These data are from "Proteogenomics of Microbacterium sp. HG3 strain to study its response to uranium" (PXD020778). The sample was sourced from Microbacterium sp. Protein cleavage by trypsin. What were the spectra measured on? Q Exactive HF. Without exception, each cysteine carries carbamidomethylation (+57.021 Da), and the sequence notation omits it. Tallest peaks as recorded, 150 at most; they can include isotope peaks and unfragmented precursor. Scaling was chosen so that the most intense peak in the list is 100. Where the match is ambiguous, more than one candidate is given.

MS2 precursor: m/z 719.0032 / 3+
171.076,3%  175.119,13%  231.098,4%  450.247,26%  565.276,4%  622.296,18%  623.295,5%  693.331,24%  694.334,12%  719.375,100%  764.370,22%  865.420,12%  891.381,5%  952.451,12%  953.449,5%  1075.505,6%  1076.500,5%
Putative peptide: FPHHENELAQSTAAGDGFAR
Posterior probability: 99%
Not ruled out: none close
Elemental formula: C93H135N29O31 | Intensity explained: 61% | Backbone bonds with an ion: 10 of 19 | From protein: Cysteine--tRNA ligase (cysS, A0AAJ5SI52) | Order taken from the database: F1-E7, L8-A9, G17-A19
Fragment matches:
mz,ion
175.119,y1
450.247,y4
565.276,y5
622.296,y6
623.295,y6 iso1
693.331,y7
694.334,y7 iso1
764.370,y8
865.420,y9
891.381,b7
952.451,y10
953.449,y10 iso1
1075.505,b9
1076.500,b9 iso1